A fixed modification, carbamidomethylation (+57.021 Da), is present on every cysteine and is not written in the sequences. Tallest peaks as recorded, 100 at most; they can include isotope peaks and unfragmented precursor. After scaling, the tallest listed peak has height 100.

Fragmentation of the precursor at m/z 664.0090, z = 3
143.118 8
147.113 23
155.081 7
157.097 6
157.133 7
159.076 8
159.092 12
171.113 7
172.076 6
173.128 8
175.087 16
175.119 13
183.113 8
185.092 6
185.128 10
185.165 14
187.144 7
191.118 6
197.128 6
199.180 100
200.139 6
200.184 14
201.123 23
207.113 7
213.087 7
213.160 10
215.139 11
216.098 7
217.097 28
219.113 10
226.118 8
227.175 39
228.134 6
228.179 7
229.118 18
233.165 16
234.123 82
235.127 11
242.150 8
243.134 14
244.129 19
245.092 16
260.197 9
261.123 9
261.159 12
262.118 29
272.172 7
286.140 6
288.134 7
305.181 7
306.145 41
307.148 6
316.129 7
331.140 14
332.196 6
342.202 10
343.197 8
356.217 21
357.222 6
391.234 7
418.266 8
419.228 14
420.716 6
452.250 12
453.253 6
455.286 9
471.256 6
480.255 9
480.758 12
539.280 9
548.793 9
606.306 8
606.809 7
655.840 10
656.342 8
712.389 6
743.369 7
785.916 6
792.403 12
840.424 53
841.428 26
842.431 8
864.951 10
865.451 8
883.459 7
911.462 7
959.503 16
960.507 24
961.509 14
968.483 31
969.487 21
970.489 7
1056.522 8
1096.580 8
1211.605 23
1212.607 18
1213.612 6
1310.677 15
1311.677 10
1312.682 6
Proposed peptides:
1. NFSAFIVDKGAPGFSFGTK, 99%
PTMs: none; Elemental formula: C94H136N22O26; Theoretical neutral mass: 1988.9996 Da; Share of listed intensity explained: 46%; Bonds covered: 14 of 18; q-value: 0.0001; From protein: Acyl-CoA dehydrogenase, C-terminal domain protein (bcd, C7G575); Protein positions: 185-203; Protein's organism: Roseburia intestinalis; Stretches of unproven order: N1-F2, S3-A4, G13-F14, G17-T18
Matched peaks:
y1: 147.113
internal GAP: 226.118
a2: 234.123
a2 isotope: 235.127
b2-NH3: 245.092
b2: 262.118
internal FSA-H2O: 288.134
y3: 305.181
internal FSA: 306.145
internal FSA isotope: 307.148
b3-H2O: 331.140
internal AFI: 332.196
internal VDK: 343.197
internal SAFI: 419.228
y8^2: 420.716
y4: 452.250
y4 isotope: 453.253
y5: 539.280
y11^2: 548.793
y12^2: 606.306
y12^2 isotope: 606.809
y13^2: 655.840
y13^2 isotope: 656.342
y14^2: 712.389
y7: 743.369
y15^2: 785.916
y8: 840.424
y8 isotope: 841.428
y8 2nd isotope: 842.431
y17^2: 864.951
y17^2 isotope: 865.451
y9: 911.462
y10: 968.483
y10 isotope: 969.487
y10 2nd isotope: 970.489
y11: 1096.580
y12: 1211.605
y12 isotope: 1212.607
y12 2nd isotope: 1213.612
y13: 1310.677
y13 isotope: 1311.677
y13 2nd isotope: 1312.682

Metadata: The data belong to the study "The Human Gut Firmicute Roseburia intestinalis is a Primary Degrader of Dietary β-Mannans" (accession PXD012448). This one is from Roseburia intestinalis L1-82. Recorded for this sample: strain: L1-82; genome: PRJNA30005; medium: YCFA with 0.5% glucose; time: mid-exponential phase. Protein digestion was performed with trypsin. The instrument was Q Exactive, and the fragmentation method was HCD.